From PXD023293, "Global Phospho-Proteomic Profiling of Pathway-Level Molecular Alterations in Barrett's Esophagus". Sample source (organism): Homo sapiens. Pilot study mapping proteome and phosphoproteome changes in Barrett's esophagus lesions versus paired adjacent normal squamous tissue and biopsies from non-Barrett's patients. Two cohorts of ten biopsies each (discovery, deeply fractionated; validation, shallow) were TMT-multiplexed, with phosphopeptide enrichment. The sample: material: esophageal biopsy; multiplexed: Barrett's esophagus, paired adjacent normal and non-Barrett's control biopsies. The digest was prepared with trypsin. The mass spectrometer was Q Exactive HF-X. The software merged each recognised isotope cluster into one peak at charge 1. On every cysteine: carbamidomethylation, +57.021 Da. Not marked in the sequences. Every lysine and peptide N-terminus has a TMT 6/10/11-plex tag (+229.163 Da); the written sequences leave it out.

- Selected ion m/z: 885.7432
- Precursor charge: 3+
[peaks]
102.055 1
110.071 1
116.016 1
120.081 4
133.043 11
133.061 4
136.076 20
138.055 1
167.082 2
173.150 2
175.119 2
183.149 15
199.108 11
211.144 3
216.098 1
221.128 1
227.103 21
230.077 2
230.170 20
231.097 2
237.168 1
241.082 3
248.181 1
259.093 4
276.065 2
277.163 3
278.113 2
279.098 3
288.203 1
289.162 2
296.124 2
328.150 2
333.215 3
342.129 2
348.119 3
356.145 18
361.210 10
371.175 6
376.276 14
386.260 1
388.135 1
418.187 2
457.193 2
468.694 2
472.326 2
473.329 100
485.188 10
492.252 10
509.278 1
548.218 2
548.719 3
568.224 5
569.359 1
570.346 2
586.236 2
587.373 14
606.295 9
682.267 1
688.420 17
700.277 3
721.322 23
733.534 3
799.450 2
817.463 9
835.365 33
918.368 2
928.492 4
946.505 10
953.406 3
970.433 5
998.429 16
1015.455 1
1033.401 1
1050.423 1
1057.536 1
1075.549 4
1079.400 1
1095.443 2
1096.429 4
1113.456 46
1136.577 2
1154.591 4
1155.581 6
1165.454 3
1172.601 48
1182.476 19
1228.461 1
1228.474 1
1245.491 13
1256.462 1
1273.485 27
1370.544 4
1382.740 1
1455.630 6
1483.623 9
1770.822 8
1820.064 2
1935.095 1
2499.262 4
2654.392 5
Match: MMNN(deam)NYDCPLPEEETNPK
Match confidence: very likely, 95%
Modified residues: deamidation on N4
Chemical formula: C106[13C]8H177N25[15N]2O39S3
Calculated mass: 2654.2068 Da
Error: +0.4 ppm
Share of listed intensity explained: 84%
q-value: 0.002
Source protein: Plakophilin-1 (PKP1, Q13835)
Location: 521-538
Species: Homo sapiens
Peak assignments: 102.055 [immonium E] | 133.043 [immonium C(cam)] | 136.076 [immonium Y] | 183.149 [int PL-CO] | 199.108 [int PE-CO] | 211.144 [int PL] | 216.098 [int TN] | 227.103 [int PE] | 230.077 [int NN(deam)] | 230.170 [whole tag] | 231.097 [int ET] | 237.168 [y2^2] | 241.082 [int EE-H2O] | 259.093 [int EE] | 276.065 [int DC] | 278.113 [int NY] | 279.098 [int YD] | 333.215 [a1] | 356.145 [int PEE] | 361.210 [b1] | 371.175 [int CPL] | 376.276 [y1] | 388.135 [int EEE] | 473.329 [y2] | 485.188 [int PEEE] | 492.252 [b2] | 569.359 [y3-H2O] | 570.346 [y3-NH3] | 586.236 [int PEEET] | 587.373 [y3] | 606.295 [b3] | 688.420 [y4] | 700.277 [int PEEETN] | 721.322 [b4] | 799.450 [y5-H2O] | 817.463 [y5] | 835.365 [b5] | 928.492 [y6-H2O] | 946.505 [y6] | 970.433 [a6] | 998.429 [b6] | 1057.536 [y7-H2O] | 1075.549 [y7] | 1095.443 [b7-H2O] | 1096.429 [b7-NH3] | 1113.456 [b7] | 1154.591 [y8-H2O] | 1155.581 [y8-NH3] | 1172.601 [y8] | 1245.491 [a8] | 1256.462 [b8-NH3] | 1273.485 [b8] | 1370.544 [b9] | 1382.740 [y10] | 1455.630 [a10] | 1483.623 [b10]